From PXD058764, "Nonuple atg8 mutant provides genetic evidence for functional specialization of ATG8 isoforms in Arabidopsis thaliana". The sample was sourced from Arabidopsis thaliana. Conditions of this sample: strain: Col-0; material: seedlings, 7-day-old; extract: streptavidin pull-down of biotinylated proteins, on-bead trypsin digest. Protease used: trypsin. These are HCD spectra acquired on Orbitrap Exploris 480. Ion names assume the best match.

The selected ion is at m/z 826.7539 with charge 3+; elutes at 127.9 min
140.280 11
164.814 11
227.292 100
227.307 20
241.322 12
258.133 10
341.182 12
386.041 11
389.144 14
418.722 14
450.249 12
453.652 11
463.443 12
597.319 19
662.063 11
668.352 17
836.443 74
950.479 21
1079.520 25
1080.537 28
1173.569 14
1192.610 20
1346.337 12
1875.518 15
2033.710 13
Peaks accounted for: y8 (836.44), y10 (1079.52), y9 (950.48), y11 (1192.61), y5 (597.32), y6 (668.35), b12 (1173.57), y8^2 (418.72), y4 (450.25)
Interpretation: ETGVEGVLSAETLLENPAAFAGFR 0.90
PTMs: none
Monoisotopic mass: 2477.2438 Da
Intensity explained: 41%
Observed mass: 2477.240 Da
Order taken from the database: E1-T12, P17-A18, A21-R24